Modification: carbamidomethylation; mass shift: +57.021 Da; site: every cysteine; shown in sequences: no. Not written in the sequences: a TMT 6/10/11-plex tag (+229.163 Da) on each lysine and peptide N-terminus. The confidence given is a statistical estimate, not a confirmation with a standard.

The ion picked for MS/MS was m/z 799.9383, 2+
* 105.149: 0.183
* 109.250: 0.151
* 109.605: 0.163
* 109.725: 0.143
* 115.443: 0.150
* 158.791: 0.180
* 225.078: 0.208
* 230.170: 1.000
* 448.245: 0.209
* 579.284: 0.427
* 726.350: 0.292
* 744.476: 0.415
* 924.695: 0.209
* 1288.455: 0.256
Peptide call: SMMFEPGLTK
Estimated probability: 0.90
Formula: C66[13C]8H121N13[15N]2O19S2; Monoisotopic mass: 1597.8614 Da; Intensity explained: 59%; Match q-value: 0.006; Source protein: Death-associated protein kinase 1 (DAPK1, P53355); Neutral mass: 1597.862 Da
Explained peaks:
230.170  tag ion
448.245  b2
579.284  b3
726.350  b4
744.476  y5

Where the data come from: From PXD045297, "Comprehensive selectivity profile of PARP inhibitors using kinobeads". Organism(s): Homo sapiens. Recorded for this sample: material: lysate mix of HEK293, K-562, HepG2 cells and placenta; method: kinobeads pull-down, TMT labelled. Protein cleavage by trypsin.